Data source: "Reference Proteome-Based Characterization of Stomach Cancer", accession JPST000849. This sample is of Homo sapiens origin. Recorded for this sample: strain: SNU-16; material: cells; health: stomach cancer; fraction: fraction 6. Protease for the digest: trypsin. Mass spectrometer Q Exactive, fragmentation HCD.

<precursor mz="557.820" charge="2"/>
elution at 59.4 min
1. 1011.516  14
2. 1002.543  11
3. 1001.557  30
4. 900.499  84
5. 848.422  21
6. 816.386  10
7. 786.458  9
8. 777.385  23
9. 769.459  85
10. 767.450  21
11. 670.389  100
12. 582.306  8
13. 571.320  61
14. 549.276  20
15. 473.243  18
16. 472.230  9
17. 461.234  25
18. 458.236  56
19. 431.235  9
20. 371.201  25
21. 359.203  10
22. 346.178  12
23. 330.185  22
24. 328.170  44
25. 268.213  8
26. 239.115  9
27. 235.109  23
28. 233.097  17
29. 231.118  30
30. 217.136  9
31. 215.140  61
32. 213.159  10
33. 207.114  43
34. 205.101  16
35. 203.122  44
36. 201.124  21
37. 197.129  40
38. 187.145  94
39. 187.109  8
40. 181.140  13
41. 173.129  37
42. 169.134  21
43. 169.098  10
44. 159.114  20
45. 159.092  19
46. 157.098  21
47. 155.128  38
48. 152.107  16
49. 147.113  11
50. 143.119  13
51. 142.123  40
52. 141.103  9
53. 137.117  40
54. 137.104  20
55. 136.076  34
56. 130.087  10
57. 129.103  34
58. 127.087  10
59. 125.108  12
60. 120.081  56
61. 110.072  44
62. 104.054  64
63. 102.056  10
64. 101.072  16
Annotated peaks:
- y1, 155.128
- y3, 371.201
- y4, 458.236
- y5, 571.320
- y6, 670.389
- y7, 769.459
- y8, 900.499
- b2, 215.140
- b3, 346.178
- y1-H2O, 137.117
- b2-H2O, 197.129
- b3-H2O, 328.170
- a2, 187.145
- LS-CO internal, 173.129
- LS internal, 201.124
- MV-CO internal, 203.122
- TM-CO internal, 205.101
- VL internal, 213.159
- MV internal, 231.118
- TM internal, 233.097
- MVV internal, 330.185
- TMVV internal, 431.235
- imm(E), 102.056
- imm(M), 104.054
Likeliest peptide: LTMVVLSSEK[Label:13C(6)15N(2)] - confident, 99%
Formula: C42[13C]6H87N9[15N]2O16S | Calculated mass: 1113.6195 Da | Backbone bonds with an ion: 7 of 9 | Taxon: Homo sapiens | Precursor neutral mass: 1113.625 Da